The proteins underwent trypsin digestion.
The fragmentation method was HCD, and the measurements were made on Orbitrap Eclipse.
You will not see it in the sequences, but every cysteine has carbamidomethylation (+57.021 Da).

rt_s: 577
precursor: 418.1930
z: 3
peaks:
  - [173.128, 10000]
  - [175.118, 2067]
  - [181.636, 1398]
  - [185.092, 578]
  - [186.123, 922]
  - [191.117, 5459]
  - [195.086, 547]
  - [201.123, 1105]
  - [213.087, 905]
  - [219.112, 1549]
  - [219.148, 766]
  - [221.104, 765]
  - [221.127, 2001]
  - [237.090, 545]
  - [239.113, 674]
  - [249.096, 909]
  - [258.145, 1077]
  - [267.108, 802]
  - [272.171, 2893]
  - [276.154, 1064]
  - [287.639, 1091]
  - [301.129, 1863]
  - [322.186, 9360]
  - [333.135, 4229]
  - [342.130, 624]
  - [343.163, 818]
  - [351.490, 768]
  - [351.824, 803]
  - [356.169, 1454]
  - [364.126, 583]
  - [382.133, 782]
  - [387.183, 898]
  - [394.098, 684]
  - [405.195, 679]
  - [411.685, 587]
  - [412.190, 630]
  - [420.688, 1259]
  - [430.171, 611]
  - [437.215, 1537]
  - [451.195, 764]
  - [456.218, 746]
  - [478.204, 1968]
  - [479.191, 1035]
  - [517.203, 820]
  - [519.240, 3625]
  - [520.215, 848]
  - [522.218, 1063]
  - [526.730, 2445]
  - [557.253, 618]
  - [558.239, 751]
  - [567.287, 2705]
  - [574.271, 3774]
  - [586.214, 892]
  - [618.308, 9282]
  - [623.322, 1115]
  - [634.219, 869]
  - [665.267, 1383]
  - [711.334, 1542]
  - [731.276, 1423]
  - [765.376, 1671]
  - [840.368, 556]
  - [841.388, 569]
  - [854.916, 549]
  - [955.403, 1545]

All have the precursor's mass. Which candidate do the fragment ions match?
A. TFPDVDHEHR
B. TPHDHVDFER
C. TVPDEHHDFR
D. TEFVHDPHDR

Which one? C, TVPDEHHDFR.

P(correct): 99%
Peak labels:
- 173.13: a2
- 175.12: y1
- 201.12: b2
- 219.11: y3²⁺
- 287.64: y4²⁺
- 322.19: y2
- 342.13: int. PDE
- 351.49: y8³⁺
- 351.82: y8³⁺ M+1
- 356.17: y5²⁺
- 364.13: int. DEH-H2O
- 382.13: int. DEH
- 411.69: y6-H2O²⁺
- 412.19: precursor-H2O³⁺
- 420.69: y6²⁺
- 437.22: y3
- 478.20: y7²⁺
- 479.19: int. PDEH
- 526.73: y8²⁺
- 557.25: y4-NH3
- 574.27: y4
- 711.33: y5
- 731.28: int. PDEHHD
- 840.37: y6
- 955.40: y7